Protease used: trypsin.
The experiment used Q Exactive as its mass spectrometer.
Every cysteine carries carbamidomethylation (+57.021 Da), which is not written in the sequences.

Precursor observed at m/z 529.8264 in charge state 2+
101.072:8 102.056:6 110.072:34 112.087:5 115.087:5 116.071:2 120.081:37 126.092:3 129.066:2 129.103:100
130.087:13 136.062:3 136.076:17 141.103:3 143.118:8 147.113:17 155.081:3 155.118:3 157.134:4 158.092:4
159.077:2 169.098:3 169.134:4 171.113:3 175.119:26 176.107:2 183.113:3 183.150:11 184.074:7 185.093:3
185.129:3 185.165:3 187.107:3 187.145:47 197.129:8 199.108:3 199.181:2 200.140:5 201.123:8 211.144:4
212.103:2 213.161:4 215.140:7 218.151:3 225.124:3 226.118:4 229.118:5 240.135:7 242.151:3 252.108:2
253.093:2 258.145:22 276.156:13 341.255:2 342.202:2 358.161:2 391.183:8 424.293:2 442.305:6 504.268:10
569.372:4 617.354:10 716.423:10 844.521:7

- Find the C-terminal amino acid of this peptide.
  Residue: lysine (K).

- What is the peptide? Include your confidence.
  TLKVILDEK, probability 0.99

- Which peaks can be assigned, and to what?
  102.056 (immonium E) | 129.103 (y1-H2O) | 130.087 (y1-NH3) | 147.113 (y1) | 187.145 (a2) | 197.129 (b2-H2O) | 215.140 (b2) | 258.145 (y2-H2O) | 276.156 (y2) | 341.255 (int(LKV)) | 342.202 (int(ILD)) | 358.161 (int(LDE)) | 391.183 (y3) | 424.293 (b4-H2O) | 442.305 (b4) | 504.268 (y4) | 617.354 (y5) | 716.423 (y6) | 844.521 (y7)

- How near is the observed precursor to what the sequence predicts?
  Error -0.1 ppm vs. calculated m/z 529.8264.

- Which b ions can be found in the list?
  b2 and b4.

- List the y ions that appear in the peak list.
  y1, y2, y3, y4, y5, y6 and y7.

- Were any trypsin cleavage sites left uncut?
  Missed sites: 1, after K3.